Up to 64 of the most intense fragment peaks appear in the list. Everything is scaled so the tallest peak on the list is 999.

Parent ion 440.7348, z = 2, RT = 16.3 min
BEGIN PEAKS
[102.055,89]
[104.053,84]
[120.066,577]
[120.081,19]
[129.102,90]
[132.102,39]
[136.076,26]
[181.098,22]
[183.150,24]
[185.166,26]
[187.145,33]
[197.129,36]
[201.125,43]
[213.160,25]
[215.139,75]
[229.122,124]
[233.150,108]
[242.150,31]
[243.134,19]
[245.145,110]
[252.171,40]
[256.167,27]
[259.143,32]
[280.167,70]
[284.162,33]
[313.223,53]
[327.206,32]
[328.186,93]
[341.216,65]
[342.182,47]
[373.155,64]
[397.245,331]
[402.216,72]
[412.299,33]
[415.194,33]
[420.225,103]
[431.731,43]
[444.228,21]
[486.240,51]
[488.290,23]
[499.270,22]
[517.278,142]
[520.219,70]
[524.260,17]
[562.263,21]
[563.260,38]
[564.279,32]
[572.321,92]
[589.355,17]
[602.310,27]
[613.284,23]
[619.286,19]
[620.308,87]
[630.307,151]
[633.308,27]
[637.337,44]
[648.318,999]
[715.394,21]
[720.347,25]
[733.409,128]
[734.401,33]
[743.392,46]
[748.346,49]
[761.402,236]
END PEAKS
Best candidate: KFGSPMIT
Match probability: 0.90
Modifications: none; Molecular formula: C40H65N9O11S; Monoisotopic mass: 879.4524 Da; Explained intensity: 57%; Bond coverage: 4 of 7
Identified fragments: y1-H2O = 102.055; imm M = 104.053; y1 = 120.066; imm F = 120.081; y2-H2O = 215.139; y2 = 233.150; b5 2+ = 259.143; internal-GSPM = 373.155; b4-H2O = 402.216; b4 = 420.225; precursor-H2O 2+ = 431.731; b5-H2O = 499.270; b5 = 517.278; b6-H2O = 630.307; b6 = 648.318; a7 = 733.409; b7-H2O = 743.392; b7 = 761.402

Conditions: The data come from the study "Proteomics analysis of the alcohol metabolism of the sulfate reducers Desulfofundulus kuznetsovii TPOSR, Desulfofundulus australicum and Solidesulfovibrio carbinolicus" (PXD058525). Experimental condition: organism: Desulfofundulus kuznetsovii; strain: TPOSR; material: cells; genotype: wild type; treatment: electron donor: lactate (control); dose: 20 mM; time: mid-exponential phase; setting: 55 °C. The protein sample was treated with trypsin for digestion. The instrument was Orbitrap Exploris 480, and the fragmentation method was HCD.